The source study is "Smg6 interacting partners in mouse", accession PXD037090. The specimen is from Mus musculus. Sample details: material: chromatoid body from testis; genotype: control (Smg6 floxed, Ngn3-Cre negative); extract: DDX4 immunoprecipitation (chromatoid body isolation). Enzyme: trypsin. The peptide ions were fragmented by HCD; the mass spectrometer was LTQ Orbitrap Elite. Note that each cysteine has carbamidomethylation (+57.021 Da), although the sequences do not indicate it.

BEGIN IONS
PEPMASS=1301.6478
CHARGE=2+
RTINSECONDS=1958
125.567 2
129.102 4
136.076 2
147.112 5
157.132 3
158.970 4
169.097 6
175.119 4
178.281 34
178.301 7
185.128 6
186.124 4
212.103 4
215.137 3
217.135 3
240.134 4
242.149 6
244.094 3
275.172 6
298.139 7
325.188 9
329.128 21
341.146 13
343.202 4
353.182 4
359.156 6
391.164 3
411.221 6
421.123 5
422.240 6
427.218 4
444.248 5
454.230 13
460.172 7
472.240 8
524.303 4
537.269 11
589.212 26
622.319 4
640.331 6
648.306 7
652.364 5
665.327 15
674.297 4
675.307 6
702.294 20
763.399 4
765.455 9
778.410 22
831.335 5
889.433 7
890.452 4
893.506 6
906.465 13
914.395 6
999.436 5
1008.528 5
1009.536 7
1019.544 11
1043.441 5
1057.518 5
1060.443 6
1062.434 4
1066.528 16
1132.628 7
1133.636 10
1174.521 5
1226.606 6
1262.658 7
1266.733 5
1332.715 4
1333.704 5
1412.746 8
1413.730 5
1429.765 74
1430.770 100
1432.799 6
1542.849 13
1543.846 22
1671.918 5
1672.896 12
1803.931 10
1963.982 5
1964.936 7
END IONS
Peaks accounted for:
| m/z | ion |
|---|---|
| 147.11 | y1 +K |
| 275.17 | y2 +Q |
| 422.24 | y3 +F |
| 537.27 | y4 +D |
| 665.33 | y5 +Q |
| 778.41 | y6 +L |
| 906.47 | y7 +Q |
| 1019.54 | y8 +L |
| 1132.63 | y9 +L |
| 1332.72 | y11 +AE |
| 1429.77 | y12 +P |
| 1542.85 | y13 +L |
| 1671.92 | y14 +E |
| 185.13 | b2 +LA |
| 242.15 | b3 +G |
| 343.20 | b4 +T |
| 472.24 | b5 +E |
| 640.33 | b7 +PA |
| 1060.44 | b10 +CME |
| 129.10 | y1-H2O |
| 648.31 | y5-NH3 |
| 889.43 | y7-NH3 |
| 1412.75 | y12-NH3 |
| 1057.52 | y18-NH3 2+ |
| 325.19 | b4-H2O |
| 454.23 | b5-H2O |
| 622.32 | b7-H2O |
| 157.13 | a2 |
| 444.25 | a5 |
| 298.14 | internal EPA |
| 329.13 | internal PAC |
| 359.16 | internal AGTE |
| 391.16 | internal QDF |
| 411.22 | internal ELPA |
| 421.12 | internal CME |
| 589.21 | internal PACME |
| 652.36 | internal PAELLQ |
| 702.29 | internal PACMEL |
| 1430.77 | y12 isotope |
| 1543.85 | y13 isotope |
Peptide: LAGTEPACMELPAELLQLQDFQK (firm, 99%)
Modified residues: only the fixed ones
Formula: C114H184N28O37S2
Mass error: -0.3 ppm
Share of listed intensity explained: 65%
Bond coverage: 18 of 22
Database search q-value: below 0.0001
Organism: Mus musculus
Residues the ladder does not order: L1-A2, P6-A7, C8-M9, A13-E14